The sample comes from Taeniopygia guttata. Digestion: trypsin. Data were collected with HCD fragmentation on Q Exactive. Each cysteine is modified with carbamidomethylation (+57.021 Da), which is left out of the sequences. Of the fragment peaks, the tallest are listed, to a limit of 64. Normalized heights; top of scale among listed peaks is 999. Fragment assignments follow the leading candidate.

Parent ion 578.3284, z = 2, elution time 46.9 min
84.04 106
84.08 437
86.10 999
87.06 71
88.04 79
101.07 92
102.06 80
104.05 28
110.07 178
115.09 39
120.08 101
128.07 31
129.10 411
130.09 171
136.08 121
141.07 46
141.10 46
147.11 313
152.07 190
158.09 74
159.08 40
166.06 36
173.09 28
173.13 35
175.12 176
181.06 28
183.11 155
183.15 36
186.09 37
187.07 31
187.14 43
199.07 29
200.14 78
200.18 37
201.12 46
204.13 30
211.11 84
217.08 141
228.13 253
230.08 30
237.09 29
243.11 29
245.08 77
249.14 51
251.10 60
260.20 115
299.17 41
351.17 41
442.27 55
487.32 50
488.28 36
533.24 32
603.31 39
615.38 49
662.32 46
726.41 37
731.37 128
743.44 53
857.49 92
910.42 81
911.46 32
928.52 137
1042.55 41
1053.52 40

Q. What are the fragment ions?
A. 84.04 is immonium Q-NH3 | 84.08 is immonium K-NH3 | 86.10 is immonium L/I | 87.06 is immonium N | 101.07 is immonium Q | 129.10 is y1-H2O | 130.09 is y1-NH3 | 147.11 is y1 | 200.14 is a2 | 211.11 is b2-NH3 | 228.13 is b2 | 260.20 is y2 | 299.17 is b3 | 487.32 is y4 | 615.38 is y5 | 726.41 is y6-NH3 | 743.44 is y6 | 857.49 is y7 | 928.52 is y8

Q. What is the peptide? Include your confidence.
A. LNANQQNILK
Confidence: 99%

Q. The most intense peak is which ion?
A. m/z 86.10 is due to immonium L/I, that is, the immonium ion of leucine or isoleucine.